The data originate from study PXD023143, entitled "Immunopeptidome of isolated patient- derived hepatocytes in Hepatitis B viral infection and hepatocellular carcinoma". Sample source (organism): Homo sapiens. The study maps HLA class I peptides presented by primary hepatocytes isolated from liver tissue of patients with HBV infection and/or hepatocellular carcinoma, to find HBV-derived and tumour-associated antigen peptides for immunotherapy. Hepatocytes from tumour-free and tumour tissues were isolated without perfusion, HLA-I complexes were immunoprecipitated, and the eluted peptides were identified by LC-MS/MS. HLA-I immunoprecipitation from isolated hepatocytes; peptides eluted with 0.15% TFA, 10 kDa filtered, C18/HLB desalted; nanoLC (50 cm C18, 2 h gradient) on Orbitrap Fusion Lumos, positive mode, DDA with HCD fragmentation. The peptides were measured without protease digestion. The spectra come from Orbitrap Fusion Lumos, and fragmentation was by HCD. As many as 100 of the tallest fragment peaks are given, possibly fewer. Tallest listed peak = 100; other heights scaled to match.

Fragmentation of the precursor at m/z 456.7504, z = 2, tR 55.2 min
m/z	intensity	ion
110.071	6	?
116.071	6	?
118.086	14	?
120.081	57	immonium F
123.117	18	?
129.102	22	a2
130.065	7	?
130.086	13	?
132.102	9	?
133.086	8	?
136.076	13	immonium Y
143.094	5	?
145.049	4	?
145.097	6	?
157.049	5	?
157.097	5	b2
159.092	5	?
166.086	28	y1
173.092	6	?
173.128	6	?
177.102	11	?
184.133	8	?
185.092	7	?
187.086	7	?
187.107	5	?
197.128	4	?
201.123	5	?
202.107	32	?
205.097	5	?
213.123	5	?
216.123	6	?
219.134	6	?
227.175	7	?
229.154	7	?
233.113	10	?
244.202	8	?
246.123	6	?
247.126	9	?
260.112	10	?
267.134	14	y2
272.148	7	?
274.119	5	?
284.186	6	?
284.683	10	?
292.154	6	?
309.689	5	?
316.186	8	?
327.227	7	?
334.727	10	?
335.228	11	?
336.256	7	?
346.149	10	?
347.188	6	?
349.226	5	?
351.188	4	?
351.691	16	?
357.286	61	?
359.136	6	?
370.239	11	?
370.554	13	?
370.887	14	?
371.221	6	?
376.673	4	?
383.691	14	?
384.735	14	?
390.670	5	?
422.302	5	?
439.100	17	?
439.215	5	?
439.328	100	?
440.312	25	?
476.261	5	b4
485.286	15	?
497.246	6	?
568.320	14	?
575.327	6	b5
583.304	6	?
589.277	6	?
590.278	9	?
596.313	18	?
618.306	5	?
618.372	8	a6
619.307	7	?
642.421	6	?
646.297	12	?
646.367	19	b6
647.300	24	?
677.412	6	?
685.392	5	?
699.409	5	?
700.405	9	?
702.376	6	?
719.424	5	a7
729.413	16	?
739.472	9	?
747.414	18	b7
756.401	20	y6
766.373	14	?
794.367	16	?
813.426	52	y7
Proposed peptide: VGYRVATF
How sure: confident
Could also be: none close
PTMs: none
Molecular formula: C43H65N11O11
Explained intensity: 23%
Bond coverage: 6 of 7
Taxon: Homo sapiens
Observed mass: 911.486 Da
Order not shown by the fragments: Y3-R4